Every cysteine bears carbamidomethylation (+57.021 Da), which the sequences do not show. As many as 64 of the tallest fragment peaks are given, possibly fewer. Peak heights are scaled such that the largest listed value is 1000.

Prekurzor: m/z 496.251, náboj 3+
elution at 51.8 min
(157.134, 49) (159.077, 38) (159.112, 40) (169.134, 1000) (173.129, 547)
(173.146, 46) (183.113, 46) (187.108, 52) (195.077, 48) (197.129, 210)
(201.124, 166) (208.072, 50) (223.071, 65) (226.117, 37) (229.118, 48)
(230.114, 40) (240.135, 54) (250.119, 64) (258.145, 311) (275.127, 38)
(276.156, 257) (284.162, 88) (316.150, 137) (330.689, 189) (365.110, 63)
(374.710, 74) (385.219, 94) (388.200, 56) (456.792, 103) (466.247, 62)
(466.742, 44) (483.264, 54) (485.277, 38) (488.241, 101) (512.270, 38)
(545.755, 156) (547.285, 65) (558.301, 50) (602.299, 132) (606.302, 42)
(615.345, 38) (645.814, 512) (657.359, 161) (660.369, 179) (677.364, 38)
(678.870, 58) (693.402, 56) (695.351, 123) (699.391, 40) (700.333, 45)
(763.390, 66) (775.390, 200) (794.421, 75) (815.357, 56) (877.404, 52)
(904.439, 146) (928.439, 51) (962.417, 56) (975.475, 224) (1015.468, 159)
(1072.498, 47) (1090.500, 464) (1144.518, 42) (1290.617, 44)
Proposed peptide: PVSLDAEDIRDEK
Chance of being right: 99%
Stretches of unproven order: R10-D11, E12-K13
Marked peaks:
159.112: int. VS-CO
169.134: a2
173.129: int. SL-CO
183.113: int. SL-H2O
187.108: int. VS
197.129: b2
201.124: int. SL
229.118: int. LD
258.145: y2-H2O
276.156: y2
284.162: b3
316.150: int. SLD
330.689: y5 2+
385.219: int. DIR
388.200: y6 2+
488.241: y8 2+
512.270: b5
545.755: y9 2+
547.285: y4
602.299: y10 2+
606.302: b11 2+
645.814: y11 2+
660.369: y5
695.351: y12 2+
775.390: y6
904.439: y7
975.475: y8
1072.498: y9-H2O
1090.500: y9
1290.617: y11

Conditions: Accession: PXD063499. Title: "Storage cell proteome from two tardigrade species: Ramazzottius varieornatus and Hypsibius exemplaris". The study's record names Ramazzottius varieornatus and Hypsibius exemplaris. The sample: material: storage cells; treatment: starved 48 h. The protein sample was treated with trypsin for digestion. The peptide ions were fragmented by HCD; the mass spectrometer was Orbitrap Exploris 480.